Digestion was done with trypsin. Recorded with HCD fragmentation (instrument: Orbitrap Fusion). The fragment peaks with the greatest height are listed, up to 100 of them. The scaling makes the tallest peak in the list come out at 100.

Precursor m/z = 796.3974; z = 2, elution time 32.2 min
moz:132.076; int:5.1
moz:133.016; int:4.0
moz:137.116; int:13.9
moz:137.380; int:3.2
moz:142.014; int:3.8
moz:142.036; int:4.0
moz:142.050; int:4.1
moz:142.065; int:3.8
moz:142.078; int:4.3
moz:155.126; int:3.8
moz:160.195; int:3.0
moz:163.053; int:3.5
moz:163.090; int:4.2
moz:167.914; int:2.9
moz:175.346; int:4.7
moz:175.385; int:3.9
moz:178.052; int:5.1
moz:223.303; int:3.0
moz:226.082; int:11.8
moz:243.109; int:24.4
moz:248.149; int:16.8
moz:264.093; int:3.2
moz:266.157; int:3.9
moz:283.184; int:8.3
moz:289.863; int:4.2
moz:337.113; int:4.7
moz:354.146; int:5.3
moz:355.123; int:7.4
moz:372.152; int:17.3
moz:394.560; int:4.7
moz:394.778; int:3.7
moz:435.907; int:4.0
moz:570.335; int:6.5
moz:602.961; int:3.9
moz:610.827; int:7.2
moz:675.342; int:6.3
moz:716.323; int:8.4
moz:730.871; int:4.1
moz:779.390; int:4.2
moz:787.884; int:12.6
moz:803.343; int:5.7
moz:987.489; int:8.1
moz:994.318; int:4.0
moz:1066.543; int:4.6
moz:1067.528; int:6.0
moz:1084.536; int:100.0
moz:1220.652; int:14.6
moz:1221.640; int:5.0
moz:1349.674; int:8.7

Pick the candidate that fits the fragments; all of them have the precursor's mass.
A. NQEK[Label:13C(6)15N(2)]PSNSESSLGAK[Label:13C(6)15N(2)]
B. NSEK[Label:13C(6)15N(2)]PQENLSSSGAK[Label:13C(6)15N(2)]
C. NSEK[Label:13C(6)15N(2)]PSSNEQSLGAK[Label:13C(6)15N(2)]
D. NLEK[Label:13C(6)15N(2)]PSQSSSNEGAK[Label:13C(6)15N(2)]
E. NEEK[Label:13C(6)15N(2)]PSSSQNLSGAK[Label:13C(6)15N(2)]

A: NQEK[Label:13C(6)15N(2)]PSNSESSLGAK[Label:13C(6)15N(2)]. Matched b and y fragment ions: 11 for A, 2 for B, 2 for C, 3 for D and 2 for E.

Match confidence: confident, 99%
Labelled peaks:
m/z 137.116: y1-H2O
m/z 155.126: y1
m/z 226.082: b2-NH3
m/z 243.109: b2
m/z 266.157: y3-NH3
m/z 283.184: y3
m/z 354.146: b3-H2O
m/z 355.123: b3-NH3
m/z 372.152: b3
m/z 570.335: y6
m/z 610.827: y12^2
m/z 675.342: y13^2
m/z 730.871: y14-NH3^2
m/z 787.884: prec-NH3^2
m/z 987.489: y10
m/z 1066.543: y11-H2O
m/z 1067.528: y11-NH3
m/z 1084.536: y11
m/z 1220.652: y12
m/z 1349.674: y13